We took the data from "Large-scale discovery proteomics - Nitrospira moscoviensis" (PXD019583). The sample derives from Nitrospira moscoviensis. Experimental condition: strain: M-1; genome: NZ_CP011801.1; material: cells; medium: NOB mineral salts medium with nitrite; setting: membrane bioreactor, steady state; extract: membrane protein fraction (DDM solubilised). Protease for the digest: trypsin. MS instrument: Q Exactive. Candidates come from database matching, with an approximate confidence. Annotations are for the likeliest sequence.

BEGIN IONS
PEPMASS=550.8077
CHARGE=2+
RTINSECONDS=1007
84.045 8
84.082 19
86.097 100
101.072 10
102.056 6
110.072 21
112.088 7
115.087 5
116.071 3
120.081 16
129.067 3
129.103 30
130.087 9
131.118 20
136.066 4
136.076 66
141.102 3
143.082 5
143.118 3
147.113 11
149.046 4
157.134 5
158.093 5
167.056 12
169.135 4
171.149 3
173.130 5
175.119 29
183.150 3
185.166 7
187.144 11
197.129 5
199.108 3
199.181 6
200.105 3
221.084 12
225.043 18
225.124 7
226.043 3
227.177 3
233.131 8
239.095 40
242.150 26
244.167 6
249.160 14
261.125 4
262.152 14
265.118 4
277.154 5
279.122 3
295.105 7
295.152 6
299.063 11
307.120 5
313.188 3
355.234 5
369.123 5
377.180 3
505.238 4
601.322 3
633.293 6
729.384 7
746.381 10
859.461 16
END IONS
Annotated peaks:
- 175.119: y1 +R
- 262.152: y2 +S
- 377.180: y3 +D
- 505.238: y4 +Q
- 633.293: y5 +Q
- 746.381: y6 +L
- 859.461: y7 +L
- 242.150: b2 +LQ
- 355.234: b3 +L
- 158.093: y1-NH3
- 225.124: b2-NH3
- 84.045: imm Q-NH3
- 86.097: imm L/I
- 101.072: imm Q
- 112.088: imm R-NH3
Peptide call: LQLLQQDSR
Certainty: 99%
Alternative assignments: none found
PTMs: none; Molecular formula: C46H81N15O16; Organism: Nitrospira moscoviensis; Precursor neutral mass: 1099.601 Da; Order taken from the database: L1-Q2